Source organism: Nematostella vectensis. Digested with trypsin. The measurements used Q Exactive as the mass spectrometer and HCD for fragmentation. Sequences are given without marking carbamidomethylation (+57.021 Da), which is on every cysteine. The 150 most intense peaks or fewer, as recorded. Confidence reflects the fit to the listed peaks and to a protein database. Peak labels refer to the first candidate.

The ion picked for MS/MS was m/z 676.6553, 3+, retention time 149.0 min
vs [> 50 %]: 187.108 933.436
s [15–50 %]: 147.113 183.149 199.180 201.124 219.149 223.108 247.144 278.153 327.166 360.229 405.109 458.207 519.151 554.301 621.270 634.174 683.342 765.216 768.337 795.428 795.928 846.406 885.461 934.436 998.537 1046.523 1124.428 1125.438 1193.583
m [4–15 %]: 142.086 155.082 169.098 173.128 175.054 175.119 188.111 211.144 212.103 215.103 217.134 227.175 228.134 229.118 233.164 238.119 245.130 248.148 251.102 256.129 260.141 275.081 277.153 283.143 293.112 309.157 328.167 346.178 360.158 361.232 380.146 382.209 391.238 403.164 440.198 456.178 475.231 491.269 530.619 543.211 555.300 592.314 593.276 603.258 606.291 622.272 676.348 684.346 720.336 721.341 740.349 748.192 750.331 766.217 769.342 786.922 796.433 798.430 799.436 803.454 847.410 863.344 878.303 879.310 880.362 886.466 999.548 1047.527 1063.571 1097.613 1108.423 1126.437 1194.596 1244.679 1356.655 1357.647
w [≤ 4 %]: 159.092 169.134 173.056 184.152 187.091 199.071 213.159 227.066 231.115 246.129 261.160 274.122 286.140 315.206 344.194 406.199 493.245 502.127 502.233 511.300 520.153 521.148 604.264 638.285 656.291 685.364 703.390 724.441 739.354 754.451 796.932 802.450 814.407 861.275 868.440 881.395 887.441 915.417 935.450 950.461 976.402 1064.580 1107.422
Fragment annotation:
- 147.113: y1
- 187.108: a2
- 188.111: a2 iso1
- 215.103: b2
- 238.119: int PGT-H2O
- 256.129: int PGT
- 260.141: y2-H2O
- 278.153: y2
- 327.166: int PGTA
- 328.167: int PGTA iso1
- 380.146: int SYE
- 391.238: y3
- 406.199: int EYL
- 456.178: int YEY
- 458.207: int PGTAM
- 543.211: int SYEY
- 554.301: y4
- 555.300: y4 iso1
- 621.270: int PGTAMY
- 622.272: int PGTAMY iso1
- 683.342: y5
- 684.346: y5 iso1
- 846.406: y6
- 847.410: y6 iso1
- 933.436: y7
- 934.436: y7 iso1
- 1046.523: y8
- 1047.527: y8 iso1
- 1193.583: y9
- 1194.596: y9 iso1
- 1356.655: y10
- 1357.647: y10 iso1
Sequence: DVPGTAMYFLSYEYLMK
Chance of being right: 0.99
PTMs: none
Formula: C95H138N18O27S2
Mass error: +1.0 ppm
Matched intensity: 37%
Cleavages seen: 11 of 16
From protein: Mitochondrial carnitine/acylcarnitine carrier protein (NEMVEDRAFT_v1g242628, A7S3K4)
Protein's organism: Nematostella vectensis
Measured neutral mass: 2026.944 Da
Order not shown by the fragments: D1-V2, P3-M7